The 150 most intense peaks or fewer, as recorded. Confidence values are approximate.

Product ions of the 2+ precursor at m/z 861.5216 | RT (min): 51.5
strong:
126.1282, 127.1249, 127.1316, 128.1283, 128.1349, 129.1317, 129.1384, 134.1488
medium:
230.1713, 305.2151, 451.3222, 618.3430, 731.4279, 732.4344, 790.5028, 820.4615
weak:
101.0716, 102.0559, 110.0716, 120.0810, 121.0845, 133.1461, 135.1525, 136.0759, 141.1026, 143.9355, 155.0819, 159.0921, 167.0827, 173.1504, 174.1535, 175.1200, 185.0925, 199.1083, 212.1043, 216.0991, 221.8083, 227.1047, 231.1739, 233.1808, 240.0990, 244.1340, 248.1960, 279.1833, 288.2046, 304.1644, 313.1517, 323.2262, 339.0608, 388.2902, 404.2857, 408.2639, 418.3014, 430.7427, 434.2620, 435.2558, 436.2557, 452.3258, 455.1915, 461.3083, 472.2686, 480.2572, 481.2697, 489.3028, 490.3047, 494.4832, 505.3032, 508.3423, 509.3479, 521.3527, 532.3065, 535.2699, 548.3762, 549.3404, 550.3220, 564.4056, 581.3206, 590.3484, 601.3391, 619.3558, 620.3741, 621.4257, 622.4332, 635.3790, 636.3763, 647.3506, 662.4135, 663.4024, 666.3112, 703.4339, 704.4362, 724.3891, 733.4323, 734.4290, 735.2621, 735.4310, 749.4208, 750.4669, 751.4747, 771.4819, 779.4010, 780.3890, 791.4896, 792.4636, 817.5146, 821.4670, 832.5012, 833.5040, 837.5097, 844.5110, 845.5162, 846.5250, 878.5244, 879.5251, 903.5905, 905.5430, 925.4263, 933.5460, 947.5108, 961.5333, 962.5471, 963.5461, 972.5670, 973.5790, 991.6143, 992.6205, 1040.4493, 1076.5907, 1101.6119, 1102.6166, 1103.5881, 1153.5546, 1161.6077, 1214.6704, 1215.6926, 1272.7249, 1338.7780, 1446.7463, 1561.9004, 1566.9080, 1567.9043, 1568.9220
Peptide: (tmtpro)-GARTGPQELGK(tmtpro) (good, 90%)
Chemical formula: C62[13C]14H130N18[15N]4O22 | Calculated mass: 1721.0081 Da | Intensity explained: 68% | Source protein: DNA repair protein XRCC1 (Xrcc1, Q60596) | Residues: 308-318 | Taxon: Mus musculus | Measured neutral mass: 1721.029 Da
Peak annotations:
m/z 451.32: y1 +K(tmtpro)
m/z 508.34: y2 +G
m/z 621.43: y3 +L
m/z 750.47: y4 +E
m/z 878.52: y5 +Q
m/z 844.51: b6
m/z 972.57: b7 +Q
m/z 1101.61: b8 +E
m/z 1214.67: b9 +L
m/z 1272.72: y9-NH3
m/z 101.07: Q immonium
m/z 102.06: E immonium
m/z 305.22: whole tag
m/z 126.13: reporter
m/z 127.12: reporter
m/z 127.13: reporter
m/z 128.13: reporter
m/z 128.13: reporter
m/z 129.13: reporter
m/z 129.14: reporter
m/z 133.15: reporter
m/z 134.15: reporter
m/z 135.15: reporter
m/z 452.33: y1 iso1
m/z 509.35: y2 iso1
m/z 622.43: y3 iso1
m/z 751.47: y4 iso1
m/z 879.53: y5 iso1

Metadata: Sample: Mus musculus. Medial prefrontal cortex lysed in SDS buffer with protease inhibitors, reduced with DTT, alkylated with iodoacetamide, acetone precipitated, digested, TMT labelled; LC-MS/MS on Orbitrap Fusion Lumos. The sample: material: medial prefrontal cortex. Proteolytic enzyme: trypsin. Analysis was carried out on Orbitrap Fusion Lumos.